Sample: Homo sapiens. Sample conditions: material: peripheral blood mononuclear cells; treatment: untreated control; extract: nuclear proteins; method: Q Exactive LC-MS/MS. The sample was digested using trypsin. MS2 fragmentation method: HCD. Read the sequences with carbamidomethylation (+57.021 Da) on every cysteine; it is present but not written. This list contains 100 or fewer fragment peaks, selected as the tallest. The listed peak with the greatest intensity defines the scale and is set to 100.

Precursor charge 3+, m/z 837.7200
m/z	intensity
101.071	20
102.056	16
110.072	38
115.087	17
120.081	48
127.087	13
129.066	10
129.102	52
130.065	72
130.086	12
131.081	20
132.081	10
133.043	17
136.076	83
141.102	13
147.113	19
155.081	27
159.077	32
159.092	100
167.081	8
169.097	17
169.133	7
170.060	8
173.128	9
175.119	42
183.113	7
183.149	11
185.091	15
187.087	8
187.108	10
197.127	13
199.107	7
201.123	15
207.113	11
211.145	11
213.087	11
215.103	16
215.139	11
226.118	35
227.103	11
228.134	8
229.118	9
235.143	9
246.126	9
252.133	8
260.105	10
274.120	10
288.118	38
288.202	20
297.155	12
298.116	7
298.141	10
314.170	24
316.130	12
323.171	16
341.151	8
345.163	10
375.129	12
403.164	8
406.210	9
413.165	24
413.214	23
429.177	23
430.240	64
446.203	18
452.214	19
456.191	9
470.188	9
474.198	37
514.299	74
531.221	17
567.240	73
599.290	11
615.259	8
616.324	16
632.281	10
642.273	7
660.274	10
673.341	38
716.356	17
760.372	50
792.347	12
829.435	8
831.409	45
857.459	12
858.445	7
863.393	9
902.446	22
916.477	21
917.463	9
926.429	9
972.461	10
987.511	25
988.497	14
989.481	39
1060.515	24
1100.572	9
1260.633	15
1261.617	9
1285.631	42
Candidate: SAEWWPGPAEDPQASAASGWPSAR (99%)
Modified residues: none | Molecular formula: C112H155N31O36 | Monoisotopic mass: 2510.1251 Da | Precursor mass error: +5.2 ppm | Matched intensity: 47% | Bond coverage: 14 of 23 | Protein match: Microtubule organization protein AKNA (AKNA, Q7Z591) | Position in protein: 507-530 | Neutral mass: 2510.138 Da
Fragment assignments: 159.092 -> imm. W, 567.240 -> internal-PGPAED, 430.240 -> y4, 760.372 -> y7, 831.409 -> y8, 1285.631 -> y13, 175.119 -> y1, 989.481 -> y10, 673.341 -> y6, 288.118 -> b3, 474.198 -> b4, 226.118 -> internal-GPA, 159.077 -> b2, 1060.515 -> y11, 413.165 -> internal-PAED, 413.214 -> y4-NH3, 902.446 -> y9, 101.071 -> imm. Q, 131.081 -> a2, 452.214 -> internal-PGPAE, 446.203 -> a4, 323.171 -> internal-PGPA, 102.056 -> imm. E, 616.324 -> y5, 297.155 -> internal-PQA, 599.290 -> y5-NH3, 207.113 -> y4-NH3++, 972.461 -> y10-NH3, 632.281 -> a5, 298.141 -> internal-PAE, 660.274 -> b5, 470.188 -> internal-EDPQ, 926.429 -> y19++, 456.191 -> b4-H2O, 252.133 -> internal-PGP, 642.273 -> b5-H2O